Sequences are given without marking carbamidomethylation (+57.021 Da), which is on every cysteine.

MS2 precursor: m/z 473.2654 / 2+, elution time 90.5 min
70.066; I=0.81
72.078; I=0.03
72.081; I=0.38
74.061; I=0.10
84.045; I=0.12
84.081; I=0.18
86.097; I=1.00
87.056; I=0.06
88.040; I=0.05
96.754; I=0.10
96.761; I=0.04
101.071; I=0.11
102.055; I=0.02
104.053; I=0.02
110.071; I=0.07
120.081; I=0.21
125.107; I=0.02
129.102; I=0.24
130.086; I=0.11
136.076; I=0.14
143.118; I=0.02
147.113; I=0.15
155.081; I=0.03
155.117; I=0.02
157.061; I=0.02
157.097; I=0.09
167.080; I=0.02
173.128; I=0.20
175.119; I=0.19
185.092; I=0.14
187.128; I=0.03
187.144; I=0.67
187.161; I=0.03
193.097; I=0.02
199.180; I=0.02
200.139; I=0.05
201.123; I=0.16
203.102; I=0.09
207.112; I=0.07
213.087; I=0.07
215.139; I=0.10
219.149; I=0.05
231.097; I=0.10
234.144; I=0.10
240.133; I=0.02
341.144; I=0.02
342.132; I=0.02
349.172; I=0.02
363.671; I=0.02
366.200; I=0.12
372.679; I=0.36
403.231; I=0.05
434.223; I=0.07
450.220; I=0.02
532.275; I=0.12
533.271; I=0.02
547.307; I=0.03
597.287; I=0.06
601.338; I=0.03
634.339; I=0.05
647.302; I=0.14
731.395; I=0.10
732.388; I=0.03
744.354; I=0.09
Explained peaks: 70.066 -> imm(P); 74.061 -> a1; 84.081 -> imm(K-NH3); 86.097 -> imm(L/I); 88.040 -> imm(D); 129.102 -> y1-H2O; 130.086 -> y1-NH3; 147.113 -> y1; 157.097 -> int(PS-CO); 167.080 -> int(PS-H2O); 185.092 -> int(PS); 187.144 -> a2; 215.139 -> b2; 366.200 -> y7++; 434.223 -> y4; 547.307 -> y5; 634.339 -> y6; 731.395 -> y7
Candidates:
* TIPSIATDK, probability 99%
Theoretical neutral mass: 944.5179 Da
Share of listed intensity explained: 53%
Bond coverage: 5 of 8
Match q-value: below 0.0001
From protein: Serine-threonine kinase receptor-associated protein (TRIADDRAFT_22326, B3RSZ8)
Precursor neutral mass: 944.516 Da
Probably co-isolated: LSPDEIDR (2+), giving 175.119 -> y1; 201.123 -> b2; 403.231 -> y3; 532.275 -> y4; 647.302 -> y5; 744.354 -> y6

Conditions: The sample comes from Trichoplax sp. H2. Experimental condition: material: whole animals. The proteins underwent trypsin digestion. Recorded with HCD fragmentation (instrument: Q Exactive).